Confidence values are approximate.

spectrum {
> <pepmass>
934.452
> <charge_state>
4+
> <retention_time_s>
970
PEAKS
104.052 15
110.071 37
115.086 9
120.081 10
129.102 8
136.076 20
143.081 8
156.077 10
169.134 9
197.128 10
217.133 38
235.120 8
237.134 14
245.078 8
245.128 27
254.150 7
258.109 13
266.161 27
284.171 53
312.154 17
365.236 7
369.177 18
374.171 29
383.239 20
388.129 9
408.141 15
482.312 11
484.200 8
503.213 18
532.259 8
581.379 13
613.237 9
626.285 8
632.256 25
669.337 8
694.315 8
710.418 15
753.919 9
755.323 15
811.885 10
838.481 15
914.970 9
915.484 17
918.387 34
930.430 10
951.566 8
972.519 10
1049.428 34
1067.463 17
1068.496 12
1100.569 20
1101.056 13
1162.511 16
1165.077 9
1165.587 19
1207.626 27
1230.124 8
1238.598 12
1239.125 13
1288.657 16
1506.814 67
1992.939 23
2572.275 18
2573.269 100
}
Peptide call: AADGPVDEYMLPFEEEIGQHPSLEELQEVVVHK (99%)
Molecular formula: C166H252N40O56S | Monoisotopic mass: 3733.7822 Da | Explained intensity: 78% | Bonds covered: 19 of 32 | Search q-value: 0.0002 | Precursor neutral mass: 3733.779 Da | Residues whose order the peaks leave open: G4-D7, E15-I17, G18-H20, P21-E25, H32-K33
Ion assignments:
mz,ion
104.052,imm. M
110.071,imm. H
115.086,a2
120.081,imm. F
129.102,y1-H2O
136.076,imm. Y
143.081,b2
169.134,internal PV-CO
197.128,internal PV
217.133,internal PF-CO
235.120,internal HP
237.134,internal VH
245.078,internal DE
245.128,internal PF
254.150,internal GPV
258.109,b3
266.161,y2-H2O
284.171,y2
312.154,internal PVD
369.177,internal DGPV
374.171,internal PFE
383.239,y3
408.141,internal DEY
482.312,y4
503.213,internal PFEE
581.379,y5
626.285,b7
632.256,internal PFEEE
710.418,y6
753.919,y13^2
755.323,b8
838.481,y7
914.970,y16^2
918.387,b9
951.566,y8
1049.428,b10
1100.569,y19^2
1162.511,b11
1165.077,y20^2
1165.587,y20^2+i
1230.124,y21-NH3^2
1238.598,y21^2
1506.814,y13
2573.269,y22

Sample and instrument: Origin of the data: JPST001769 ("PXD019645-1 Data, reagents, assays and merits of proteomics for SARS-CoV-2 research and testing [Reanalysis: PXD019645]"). Peptides were produced with trypsin as the protease. Source instrument: Orbitrap Fusion Lumos.